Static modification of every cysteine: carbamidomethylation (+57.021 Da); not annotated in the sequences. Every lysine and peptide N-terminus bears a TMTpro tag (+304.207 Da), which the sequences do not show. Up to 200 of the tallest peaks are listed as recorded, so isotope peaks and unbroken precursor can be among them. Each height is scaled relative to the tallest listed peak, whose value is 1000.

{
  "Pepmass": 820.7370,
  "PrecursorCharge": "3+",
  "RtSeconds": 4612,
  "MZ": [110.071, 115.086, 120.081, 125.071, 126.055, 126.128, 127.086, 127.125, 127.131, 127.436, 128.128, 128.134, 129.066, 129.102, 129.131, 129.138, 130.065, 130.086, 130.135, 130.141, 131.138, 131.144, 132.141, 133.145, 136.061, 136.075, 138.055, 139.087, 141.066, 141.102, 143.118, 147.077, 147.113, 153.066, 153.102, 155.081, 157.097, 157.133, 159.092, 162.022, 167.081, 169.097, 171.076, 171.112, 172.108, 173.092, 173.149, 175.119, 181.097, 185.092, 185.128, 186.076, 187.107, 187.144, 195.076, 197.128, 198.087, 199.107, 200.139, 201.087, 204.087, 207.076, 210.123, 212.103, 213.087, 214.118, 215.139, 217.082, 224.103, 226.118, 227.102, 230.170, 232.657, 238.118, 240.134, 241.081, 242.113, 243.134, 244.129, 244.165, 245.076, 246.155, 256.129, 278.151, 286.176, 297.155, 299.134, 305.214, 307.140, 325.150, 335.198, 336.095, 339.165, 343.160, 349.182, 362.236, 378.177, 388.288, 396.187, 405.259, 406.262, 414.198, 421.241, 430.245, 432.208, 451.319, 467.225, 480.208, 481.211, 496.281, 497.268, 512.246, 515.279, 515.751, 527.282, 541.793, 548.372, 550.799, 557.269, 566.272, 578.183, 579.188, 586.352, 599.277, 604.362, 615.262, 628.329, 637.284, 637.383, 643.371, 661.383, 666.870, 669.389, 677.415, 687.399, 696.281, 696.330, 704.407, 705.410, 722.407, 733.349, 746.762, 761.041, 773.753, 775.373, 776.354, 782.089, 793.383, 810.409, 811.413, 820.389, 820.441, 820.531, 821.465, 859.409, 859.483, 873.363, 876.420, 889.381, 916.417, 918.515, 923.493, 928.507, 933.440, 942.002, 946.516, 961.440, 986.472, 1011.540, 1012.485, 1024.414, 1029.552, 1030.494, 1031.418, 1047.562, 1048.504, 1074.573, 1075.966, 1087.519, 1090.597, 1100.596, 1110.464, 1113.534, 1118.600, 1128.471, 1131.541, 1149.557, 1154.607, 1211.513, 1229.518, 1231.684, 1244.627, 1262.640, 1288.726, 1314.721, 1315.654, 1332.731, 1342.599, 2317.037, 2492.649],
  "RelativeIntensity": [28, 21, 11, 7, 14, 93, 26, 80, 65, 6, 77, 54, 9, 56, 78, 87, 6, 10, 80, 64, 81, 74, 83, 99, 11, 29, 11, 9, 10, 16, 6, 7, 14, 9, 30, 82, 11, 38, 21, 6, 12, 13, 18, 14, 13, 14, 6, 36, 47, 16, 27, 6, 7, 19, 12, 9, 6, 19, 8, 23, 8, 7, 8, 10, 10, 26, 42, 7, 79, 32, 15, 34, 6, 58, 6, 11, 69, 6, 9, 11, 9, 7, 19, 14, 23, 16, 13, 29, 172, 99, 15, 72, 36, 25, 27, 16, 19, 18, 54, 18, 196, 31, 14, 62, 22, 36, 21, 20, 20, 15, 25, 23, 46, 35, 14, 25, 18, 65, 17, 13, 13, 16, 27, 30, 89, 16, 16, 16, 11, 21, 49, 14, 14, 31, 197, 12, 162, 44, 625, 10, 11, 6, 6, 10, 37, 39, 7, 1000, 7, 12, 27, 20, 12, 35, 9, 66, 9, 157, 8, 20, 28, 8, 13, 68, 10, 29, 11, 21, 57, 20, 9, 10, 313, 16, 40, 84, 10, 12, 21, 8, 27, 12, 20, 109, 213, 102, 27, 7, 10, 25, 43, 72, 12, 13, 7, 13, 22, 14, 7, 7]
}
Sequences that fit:
1) TPTTPGSTAITPGT(ph)PPSYSSR (prob. 99%)
Calculated monoisotopic mass: 2459.1906 Da
Mass error: -0.6 ppm
Matched intensity: 71%
Bond coverage: 16 of 20
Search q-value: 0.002
From protein: Microtubule-associated protein 2 (Map2, P15146)
Location: 1598-1618
Protein's organism: Rattus norvegicus
Peptide ends: one end was not made by the enzyme
Peak labels: 126.128 (reporter ion), 127.086 (PG-28 internal), 127.125 (reporter ion), 127.131 (reporter ion), 128.128 (reporter ion), 128.134 (reporter ion), 129.131 (reporter ion), 129.138 (reporter ion), 130.135 (reporter ion), 130.141 (reporter ion), 131.138 (reporter ion), 131.144 (reporter ion), 132.141 (reporter ion), 133.145 (reporter ion), 136.075 (immonium Y), 155.081 (PG internal), 157.097 (PS-28 internal), 157.133 (AI-28 internal), 167.081 (PS-18 internal), 171.112 (PT-28 internal), 173.092 (TA internal), 175.119 (y1), 181.097 (PT-18 internal), 185.092 (PS internal), 185.128 (AI internal), 187.144 (IT-28 internal), 197.128 (IT-18 internal), 199.107 (PT internal), 215.139 (IT internal), 224.103 (PGS-18 internal), 238.118 (TPG-18 internal), 242.113 (PGS internal), 256.129 (TPG internal), 286.176 (TAI internal), 305.214 (cleaved tag), 336.095 (PGT(ph) internal), 343.160 (TPGS internal), 349.182 (y3), 406.262 (b1), 414.198 (PGSTA internal), 467.225 (y9-98^2), 512.246 (y4), 515.751 (y10-98^2), 527.282 (PGSTAI internal), 566.272 (y11-98^2), 586.352 (b3-18), 599.277 (y5), 604.362 (b3), 615.262 (y11^2), 677.415 (a4), 687.399 (b4-18), 696.330 (y6), 705.410 (b4), 775.373 (y7-18), 776.354 (y7-17), 793.383 (y7), 859.483 (b6), 876.420 (y8-98), 918.515 (a7), 928.507 (b7-18), 933.440 (y9-98), 946.516 (b7), 1029.552 (b8-18), 1030.494 (y10-98), 1031.418 (y9), 1047.562 (b8), 1100.596 (b9-18), 1110.464 (y10-18), 1118.600 (b9), 1128.471 (y10), 1131.541 (y11-98), 1211.513 (y11-18), 1229.518 (y11), 1231.684 (b10), 1244.627 (y12-98), 1314.721 (b11-18), 1315.654 (y13-98), 1332.731 (b11), 1342.599 (y12)

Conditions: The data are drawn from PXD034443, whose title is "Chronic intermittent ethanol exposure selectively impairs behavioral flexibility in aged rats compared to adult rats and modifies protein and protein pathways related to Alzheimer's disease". Sample: Rattus norvegicus. Recorded for this sample: material: hippocampus; time: young adult (8 weeks old at start); extract: phosphopeptide enrichment; tmt mix: ethanol gavage and water gavage rats; fraction: 3. The digestion used trypsin. Measured on Q Exactive HF.